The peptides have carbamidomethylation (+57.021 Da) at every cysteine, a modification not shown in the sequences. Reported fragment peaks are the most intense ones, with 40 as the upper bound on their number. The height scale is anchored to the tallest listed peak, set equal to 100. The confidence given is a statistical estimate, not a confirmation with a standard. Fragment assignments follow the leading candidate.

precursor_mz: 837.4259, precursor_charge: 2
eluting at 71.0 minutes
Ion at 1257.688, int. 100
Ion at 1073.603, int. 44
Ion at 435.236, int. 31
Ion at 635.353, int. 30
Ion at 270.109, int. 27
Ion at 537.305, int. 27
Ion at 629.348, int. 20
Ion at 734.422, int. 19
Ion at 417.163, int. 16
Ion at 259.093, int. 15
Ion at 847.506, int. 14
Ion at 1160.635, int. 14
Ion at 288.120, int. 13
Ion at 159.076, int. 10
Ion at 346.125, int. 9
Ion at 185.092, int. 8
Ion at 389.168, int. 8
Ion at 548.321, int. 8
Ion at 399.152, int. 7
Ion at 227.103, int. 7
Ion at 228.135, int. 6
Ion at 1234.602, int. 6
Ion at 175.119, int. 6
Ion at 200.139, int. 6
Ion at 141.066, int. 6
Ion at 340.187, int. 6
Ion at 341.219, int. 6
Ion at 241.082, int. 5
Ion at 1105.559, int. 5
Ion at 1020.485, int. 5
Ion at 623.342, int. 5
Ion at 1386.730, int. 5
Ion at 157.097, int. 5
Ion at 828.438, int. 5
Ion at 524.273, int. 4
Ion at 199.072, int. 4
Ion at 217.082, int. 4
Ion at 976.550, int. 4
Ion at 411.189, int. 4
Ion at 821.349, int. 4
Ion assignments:
175.119,y1
435.236,y3
548.321,y4
635.353,y5
734.422,y6
847.506,y7
976.550,y8
1073.603,y9
537.305,y9²⁺
1160.635,y10
1257.688,y11
629.348,y11²⁺
1386.730,y12
159.076,b2
288.120,b3
417.163,b4
141.066,b2-H2O
270.109,b3-H2O
399.152,b4-H2O
389.168,a4
157.097,internal-PS-CO
185.092,internal-PS
199.072,internal-SE-H2O
217.082,internal-SE
227.103,internal-EP
241.082,internal-EE-H2O
259.093,internal-EE
340.187,internal-PEL
346.125,internal-SEE
411.189,internal-EPSP
524.273,internal-PSPEL
623.342,internal-PSPELV
ID: ASEEPSPELVSLPYR, 0.99
Formula: C74H116N18O26
Theoretical neutral mass: 1672.8308 Da
Precursor mass error: +3.8 ppm
Matched intensity: 92%
Bond coverage: 12 of 14

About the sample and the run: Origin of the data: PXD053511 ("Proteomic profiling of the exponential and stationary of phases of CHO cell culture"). Origin (species): Cricetulus griseus. Experimental condition: strain: CHO-K1GS (non-antibody producing); material: cell pellet; medium: CD FortiCHO with 4 mM L-glutamine; treatment: cycloheximide before harvest; dose: 100 µg/ml for 5 min; time: 96 h (exponential phase). Enzymatic digestion was performed using trypsin. Fragment spectra were generated by HCD and measured on Orbitrap Eclipse.